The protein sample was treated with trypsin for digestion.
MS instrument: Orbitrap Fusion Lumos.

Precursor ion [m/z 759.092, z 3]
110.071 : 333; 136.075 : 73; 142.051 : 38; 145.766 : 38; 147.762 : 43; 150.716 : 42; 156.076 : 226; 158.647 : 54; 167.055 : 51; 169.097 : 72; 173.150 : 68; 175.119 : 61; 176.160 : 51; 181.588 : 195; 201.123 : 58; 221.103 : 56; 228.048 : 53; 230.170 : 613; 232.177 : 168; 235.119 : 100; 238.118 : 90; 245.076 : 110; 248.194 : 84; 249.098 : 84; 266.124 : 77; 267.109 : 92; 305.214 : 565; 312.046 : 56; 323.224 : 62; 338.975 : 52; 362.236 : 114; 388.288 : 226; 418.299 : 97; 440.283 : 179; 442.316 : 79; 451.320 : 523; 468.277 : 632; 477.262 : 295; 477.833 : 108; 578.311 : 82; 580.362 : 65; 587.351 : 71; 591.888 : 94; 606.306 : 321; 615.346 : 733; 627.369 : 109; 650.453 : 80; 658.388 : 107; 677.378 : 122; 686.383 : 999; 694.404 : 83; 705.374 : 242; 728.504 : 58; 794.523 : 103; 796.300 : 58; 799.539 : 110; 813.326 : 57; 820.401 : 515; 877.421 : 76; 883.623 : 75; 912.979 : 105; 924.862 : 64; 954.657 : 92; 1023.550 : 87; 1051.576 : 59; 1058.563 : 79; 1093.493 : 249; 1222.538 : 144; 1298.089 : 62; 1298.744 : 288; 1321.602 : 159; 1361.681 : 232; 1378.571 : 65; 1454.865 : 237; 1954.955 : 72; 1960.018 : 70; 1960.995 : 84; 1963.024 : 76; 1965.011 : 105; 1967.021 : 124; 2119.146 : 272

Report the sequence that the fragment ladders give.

Precursor m/z 759.092 at 3+ works out to 2274.254 Da neutral mass.

Beginning at water plus a proton (19.018), read the y ions from the C-terminus:
y1 451.320: +432.302 = K(+304.21)
y2 883.623: +432.303 = K(+304.21)
y3 954.657: +71.034 = A
From the last y ion to the whole peptide (MH+): 1320.60 = residues not identified by this step

b-ion series, N-terminus onward, starting at 1.007 (a proton):
b1 362.236: +361.229 = G with the terminal +304.21
b2 477.262: +115.026 = D
b3 606.306: +129.044 = E
b4 705.374: +99.068 = V
b5 820.401: +115.027 = D
b6 877.421: +57.020 = G
b8 1093.493: +216.072 = perhaps D + T, or E + S (order unknown)
b9 1222.538: +129.045 = E
b10 1321.602: +99.064 = V
Delta (MH+ - H2O - last b): 935.65 = residues not identified by this step

Putting the steps together: (+304.21)-GDEVDG[gap 216.072]EVAK(+304.21)K(+304.21). This is not a full sequence.

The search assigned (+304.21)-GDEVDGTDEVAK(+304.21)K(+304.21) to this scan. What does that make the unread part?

The gap of 216.072 is TD, calculated 216.075.
Peptide mass: 2274.252 Da (calculated).

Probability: 0.99
Marked peaks:
- y1, 451.320
- y2, 883.623
- y2^2, 442.316
- y3, 954.657
- y3^2, 477.833
- y5^2, 591.888
- b1, 362.236
- b2, 477.262
- b3, 606.306
- b4, 705.374
- b5, 820.401
- b6, 877.421
- b8, 1093.493
- b9, 1222.538
- b10, 1321.602
- b12^2, 912.979
- a3, 578.311
- a4, 677.378
- whole tag, 305.214